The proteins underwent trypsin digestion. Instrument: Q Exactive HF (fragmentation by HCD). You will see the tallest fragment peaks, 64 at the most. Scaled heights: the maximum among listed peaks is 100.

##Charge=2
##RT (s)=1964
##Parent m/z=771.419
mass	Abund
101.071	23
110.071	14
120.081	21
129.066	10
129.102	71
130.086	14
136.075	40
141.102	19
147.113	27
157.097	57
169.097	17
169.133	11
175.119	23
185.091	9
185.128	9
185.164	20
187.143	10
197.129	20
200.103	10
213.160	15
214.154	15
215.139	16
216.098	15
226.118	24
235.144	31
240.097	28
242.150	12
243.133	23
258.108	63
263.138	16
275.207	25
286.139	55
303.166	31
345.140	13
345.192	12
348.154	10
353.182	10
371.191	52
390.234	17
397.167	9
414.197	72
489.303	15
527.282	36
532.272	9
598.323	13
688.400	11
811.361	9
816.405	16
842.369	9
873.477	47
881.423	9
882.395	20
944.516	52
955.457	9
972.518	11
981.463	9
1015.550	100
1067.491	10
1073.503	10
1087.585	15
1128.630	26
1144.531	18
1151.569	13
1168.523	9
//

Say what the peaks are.
y10 (1015.55); b3 (414.20); a1 (129.10); int EQ (258.11); b1 (157.10); b2 (286.14); y9 (944.52); int EQI (371.19); y8 (873.48); b4 (527.28); int EQ-H2O (240.10); y1 (147.11); y11 (1128.63); y2 (275.21); imm Q (101.07); y3 (390.23); int QI-CO (214.15); y4 (489.30); y1-NH3 (130.09); b5 (598.32); int QI (242.15); y6 (688.40); int EQI-H2O (353.18); int AG (129.07); int QA (200.10); int IA (185.13); b3-NH3 (397.17)

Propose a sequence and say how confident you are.
[Carbamyl]-LEQIAAGQAQVDKK, 0.90

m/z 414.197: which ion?
For m/z 414.197, the assignment is b3: the first 3 residues (LEQ), charge 1+.

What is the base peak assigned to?
The ion y10 gives the peak at m/z 1015.550; it corresponds to the last 10 residues (AAGQAQVDKK), charge 1+.

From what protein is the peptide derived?
Uncharacterized protein (PCOR1329_LOCUS51777, A0ABN9UUY1, Prorocentrum cordatum), residues 250 to 263.

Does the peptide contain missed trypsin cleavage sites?
Count: 1. Location: after K13.